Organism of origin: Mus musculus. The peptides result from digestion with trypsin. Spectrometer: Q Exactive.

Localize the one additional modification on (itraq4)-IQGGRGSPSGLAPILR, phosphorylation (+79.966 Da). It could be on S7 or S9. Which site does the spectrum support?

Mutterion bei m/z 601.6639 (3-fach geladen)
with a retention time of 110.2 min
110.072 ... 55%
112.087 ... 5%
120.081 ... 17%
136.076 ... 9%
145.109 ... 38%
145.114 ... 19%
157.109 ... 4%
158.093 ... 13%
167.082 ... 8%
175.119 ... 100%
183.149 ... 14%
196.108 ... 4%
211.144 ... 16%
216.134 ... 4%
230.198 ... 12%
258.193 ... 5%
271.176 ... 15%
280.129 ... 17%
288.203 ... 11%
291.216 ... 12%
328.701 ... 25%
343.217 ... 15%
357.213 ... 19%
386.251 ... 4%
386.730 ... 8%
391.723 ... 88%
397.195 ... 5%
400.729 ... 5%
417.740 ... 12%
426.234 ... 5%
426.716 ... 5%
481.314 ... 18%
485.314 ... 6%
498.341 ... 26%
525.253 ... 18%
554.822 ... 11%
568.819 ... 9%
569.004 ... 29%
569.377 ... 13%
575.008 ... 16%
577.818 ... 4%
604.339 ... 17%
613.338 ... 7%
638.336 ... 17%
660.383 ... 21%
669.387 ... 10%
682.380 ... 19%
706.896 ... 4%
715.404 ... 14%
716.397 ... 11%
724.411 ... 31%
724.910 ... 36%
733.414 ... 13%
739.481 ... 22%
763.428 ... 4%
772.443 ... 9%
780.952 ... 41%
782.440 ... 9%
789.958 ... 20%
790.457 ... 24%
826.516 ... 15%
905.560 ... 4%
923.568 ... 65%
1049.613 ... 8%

Evidence: y_8 at 826.516 and y_9 at 923.568. Fits S7. Does not fit S9. The position is S7, as in (itraq4)-IQGGRGS(ph)PSGLAPILR.

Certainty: 0.99
Peak assignments: 112.087 immonium R-NH3 | 145.109 whole tag | 157.109 y_1-H2O | 158.093 y_1-NH3 | 175.119 y_1 | 183.149 int. PI-CO | 211.144 int. PI | 230.198 a_1 | 258.193 b_1 | 271.176 y_2-NH3 | 288.203 y_2 | 328.701 b_5^2 | 357.213 b_6^2 | 386.251 b_2 | 391.723 b_7-H3PO4^2 | 426.234 int. PSGLA | 481.314 y_4-NH3 | 498.341 y_4 | 568.819 b_11-H3PO4^2 | 569.004 precursor-H3PO4^3 | 569.377 y_5 | 604.339 b_12-H3PO4^2 | 660.383 y_14-H3PO4^2 | 724.411 y_15-H3PO4^2 | 724.910 y_15-H3PO4^2+i | 739.481 y_7 | 782.440 b_7-H3PO4 | 826.516 y_8 | 905.560 y_9-H2O | 923.568 y_9 | 1049.613 y_11-H3PO4